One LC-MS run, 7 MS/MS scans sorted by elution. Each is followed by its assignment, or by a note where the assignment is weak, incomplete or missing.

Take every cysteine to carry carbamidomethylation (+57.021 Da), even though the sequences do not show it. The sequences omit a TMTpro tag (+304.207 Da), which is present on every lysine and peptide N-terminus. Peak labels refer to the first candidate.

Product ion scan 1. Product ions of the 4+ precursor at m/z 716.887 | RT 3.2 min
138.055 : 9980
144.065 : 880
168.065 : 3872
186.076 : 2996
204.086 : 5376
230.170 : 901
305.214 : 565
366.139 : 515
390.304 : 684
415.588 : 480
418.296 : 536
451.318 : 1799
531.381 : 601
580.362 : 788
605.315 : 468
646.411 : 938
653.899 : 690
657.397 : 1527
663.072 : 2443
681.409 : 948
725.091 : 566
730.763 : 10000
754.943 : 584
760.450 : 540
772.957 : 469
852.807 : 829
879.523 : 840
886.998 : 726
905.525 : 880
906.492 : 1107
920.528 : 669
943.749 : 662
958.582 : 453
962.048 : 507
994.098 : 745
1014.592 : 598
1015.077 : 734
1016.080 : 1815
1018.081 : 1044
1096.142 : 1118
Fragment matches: 451.32: y1; 580.36: y2; 681.41: y3; 418.30: b1; 531.38: b2; 646.41: b3; 760.45: b4; 653.90: b6^2; 390.30: a1; 138.06: ox HexNAc fragment; 144.07: ox HexNAc fragment; 168.07: ox HexNAc-2H2O; 186.08: ox HexNAc-H2O; 204.09: ox HexNAc; 366.14: ox HexHexNAc; 663.07: Y0^3; 730.76: Y1^3; 906.49: Y4^3; 994.10: Y0^2; 305.21: whole tag
Suggested sequence: LIDNNKTEK, glycosylated (about 876 Da of glycan, composition uncertain), taking the precursor as the M+1 isotope peak, 0.90

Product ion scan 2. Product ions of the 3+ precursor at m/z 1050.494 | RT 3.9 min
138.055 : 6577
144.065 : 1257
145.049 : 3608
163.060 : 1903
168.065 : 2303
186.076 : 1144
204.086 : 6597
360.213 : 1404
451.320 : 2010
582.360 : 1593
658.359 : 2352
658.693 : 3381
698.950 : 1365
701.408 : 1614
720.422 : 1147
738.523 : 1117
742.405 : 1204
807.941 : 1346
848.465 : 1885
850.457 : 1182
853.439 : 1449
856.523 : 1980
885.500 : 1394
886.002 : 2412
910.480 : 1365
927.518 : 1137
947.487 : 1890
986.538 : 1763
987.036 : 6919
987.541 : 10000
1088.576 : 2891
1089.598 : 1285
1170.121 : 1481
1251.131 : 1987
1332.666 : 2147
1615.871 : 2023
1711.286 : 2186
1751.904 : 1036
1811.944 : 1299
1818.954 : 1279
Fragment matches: 451.32: y1; 582.36: y2; 360.21: y3^2; 850.46: y4; 701.41: y3-18; 138.06: ox HexNAc fragment; 144.07: ox HexNAc fragment; 168.07: ox HexNAc-2H2O; 186.08: ox HexNAc-H2O; 204.09: ox HexNAc; 658.36: Y1^3; 885.50: Y0^2; 987.04: Y1^2; 1088.58: Y2^2; 658.69: Y1^3+i; 886.00: Y0^2+i; 987.54: Y1^2+i
Suggested sequence: N[Glycan:HexNAc2Hex6]STTLVMHMK selected as M+1, 0.90
Share of listed intensity explained: 59%; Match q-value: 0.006

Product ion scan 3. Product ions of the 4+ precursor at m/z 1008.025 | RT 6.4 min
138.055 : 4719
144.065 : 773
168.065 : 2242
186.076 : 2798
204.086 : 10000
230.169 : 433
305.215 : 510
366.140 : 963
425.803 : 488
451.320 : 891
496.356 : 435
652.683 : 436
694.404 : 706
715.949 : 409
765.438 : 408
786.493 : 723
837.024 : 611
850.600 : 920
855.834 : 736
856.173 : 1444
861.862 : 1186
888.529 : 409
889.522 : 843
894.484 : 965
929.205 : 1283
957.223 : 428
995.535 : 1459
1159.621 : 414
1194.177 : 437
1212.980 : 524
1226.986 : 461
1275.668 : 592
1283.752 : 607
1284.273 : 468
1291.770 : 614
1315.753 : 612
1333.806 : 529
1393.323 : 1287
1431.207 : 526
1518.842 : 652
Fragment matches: 451.32: y1; 694.40: y3; 765.44: y4; 894.48: y5; 995.54: y6; 850.60: b2; 425.80: b2^2; 138.06: ox HexNAc fragment; 144.07: ox HexNAc fragment; 168.07: ox HexNAc-2H2O; 186.08: ox HexNAc-H2O; 204.09: ox HexNAc; 366.14: ox HexHexNAc; 929.21: Y1^3; 1291.77: Y0^2; 1393.32: Y1^2; 305.22: whole tag
Suggested sequence: KIPAINQTITEANEK carrying about 1445 Da of N-glycan of unsettled composition, taking the precursor as the M+2 isotope peak, 0.90

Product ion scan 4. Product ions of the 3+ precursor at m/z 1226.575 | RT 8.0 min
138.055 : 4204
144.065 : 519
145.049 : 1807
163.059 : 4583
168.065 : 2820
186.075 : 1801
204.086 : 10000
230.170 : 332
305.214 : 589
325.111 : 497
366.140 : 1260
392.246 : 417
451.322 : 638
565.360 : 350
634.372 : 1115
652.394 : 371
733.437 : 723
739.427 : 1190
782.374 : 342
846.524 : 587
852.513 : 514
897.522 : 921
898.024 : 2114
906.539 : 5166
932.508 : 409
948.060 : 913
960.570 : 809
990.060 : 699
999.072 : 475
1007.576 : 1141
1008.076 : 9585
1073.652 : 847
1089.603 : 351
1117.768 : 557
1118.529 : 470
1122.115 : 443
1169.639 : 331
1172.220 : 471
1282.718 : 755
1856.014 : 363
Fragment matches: 451.32: y1; 565.36: y2; 652.39: y3; 739.43: y4; 852.51: y5; 392.25: b1; 634.37: b3; 733.44: b4; 846.52: b5; 960.57: b6; 1073.65: b7; 138.06: ox HexNAc fragment; 144.07: ox HexNAc fragment; 168.07: ox HexNAc-2H2O; 186.08: ox HexNAc-H2O; 204.09: ox HexNAc; 366.14: ox HexHexNAc; 906.54: Y0^2; 1008.08: Y1^2; 305.21: whole tag
Suggested sequence: SLEVLN[Glycan:HexNAc2Hex9]LSSNK selected as M+1, 0.90
Share of listed intensity explained: 71%; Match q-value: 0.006

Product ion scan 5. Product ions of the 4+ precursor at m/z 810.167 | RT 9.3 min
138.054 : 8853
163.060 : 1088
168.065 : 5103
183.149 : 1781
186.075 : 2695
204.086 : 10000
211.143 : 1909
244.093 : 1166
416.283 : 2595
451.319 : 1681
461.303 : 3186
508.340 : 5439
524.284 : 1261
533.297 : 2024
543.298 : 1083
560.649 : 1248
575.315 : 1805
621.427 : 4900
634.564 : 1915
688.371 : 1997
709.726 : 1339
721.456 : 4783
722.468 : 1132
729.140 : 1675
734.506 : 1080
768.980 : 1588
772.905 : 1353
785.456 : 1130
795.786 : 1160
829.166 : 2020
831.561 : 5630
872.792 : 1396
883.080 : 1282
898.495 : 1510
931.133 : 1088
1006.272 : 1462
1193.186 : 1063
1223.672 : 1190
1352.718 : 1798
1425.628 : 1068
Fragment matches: 451.32: y1; 508.34: y2; 621.43: y3; 734.51: y4; 831.56: y5; 416.28: y5^2; 461.30: b2; 721.46: b4; 138.05: ox HexNAc fragment; 168.07: ox HexNAc-2H2O; 186.08: ox HexNAc-H2O; 204.09: ox HexNAc; 688.37: Y3^4; 795.79: Y1^3; 1193.19: Y1^2; 183.15: int. PL-28; 211.14: int. PL; 244.09: int. NE
Suggested sequence: GVFITN[Glycan:HexNAc2Hex4]ETGQPLIGK selected as M+1, 0.90
Share of listed intensity explained: 67%; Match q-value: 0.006

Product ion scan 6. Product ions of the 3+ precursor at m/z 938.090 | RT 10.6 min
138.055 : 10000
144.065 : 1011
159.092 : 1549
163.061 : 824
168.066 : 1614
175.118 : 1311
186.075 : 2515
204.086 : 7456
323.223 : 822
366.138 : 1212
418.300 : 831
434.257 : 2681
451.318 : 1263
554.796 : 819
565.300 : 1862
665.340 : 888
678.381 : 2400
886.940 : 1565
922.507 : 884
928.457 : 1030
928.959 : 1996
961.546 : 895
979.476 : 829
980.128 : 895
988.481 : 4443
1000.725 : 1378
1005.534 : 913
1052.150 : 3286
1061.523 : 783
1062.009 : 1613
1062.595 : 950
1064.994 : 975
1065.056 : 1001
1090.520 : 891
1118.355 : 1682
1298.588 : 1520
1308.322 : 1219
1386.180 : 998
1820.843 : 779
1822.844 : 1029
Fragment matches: 175.12: y1; 434.26: b1; 565.30: b2; 678.38: b3; 922.51: b5; 138.06: ox HexNAc fragment; 144.07: ox HexNAc fragment; 168.07: ox HexNAc-2H2O; 186.08: ox HexNAc-H2O; 204.09: ox HexNAc; 366.14: ox HexHexNAc; 886.94: Y0^2; 988.48: Y1^2; 1061.52: Y1+Fuc^2; 159.09: W immonium
Suggested sequence: EMLPFWMN[Glycan:HexNAc2Hex3Fuc1]STGR selected as M+1, 0.90
Share of listed intensity explained: 58%; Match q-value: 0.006

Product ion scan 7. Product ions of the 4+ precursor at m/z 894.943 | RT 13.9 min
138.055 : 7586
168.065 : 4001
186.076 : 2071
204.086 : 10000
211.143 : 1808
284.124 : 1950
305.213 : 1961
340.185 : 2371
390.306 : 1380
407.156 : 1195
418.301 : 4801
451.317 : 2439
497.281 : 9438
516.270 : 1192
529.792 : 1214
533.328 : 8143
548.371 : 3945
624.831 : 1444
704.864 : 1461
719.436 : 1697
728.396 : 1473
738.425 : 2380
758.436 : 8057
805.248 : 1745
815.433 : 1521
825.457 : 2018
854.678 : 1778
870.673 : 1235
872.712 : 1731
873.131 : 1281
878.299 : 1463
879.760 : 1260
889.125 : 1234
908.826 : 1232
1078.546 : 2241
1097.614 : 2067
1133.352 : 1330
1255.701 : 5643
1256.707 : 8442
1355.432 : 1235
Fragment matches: no ion series assigned
Suggested sequence: unknown

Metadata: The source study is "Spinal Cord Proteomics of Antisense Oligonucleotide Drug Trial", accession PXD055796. The sample originates from Homo sapiens. Sample conditions: run type: fraction series; material: spinal cord tissue; extract: high-pH reversed-phase peptide fraction; fraction: 06. Protease: trypsin. Note that the data were acquired on Orbitrap Astral with HCD fragmentation.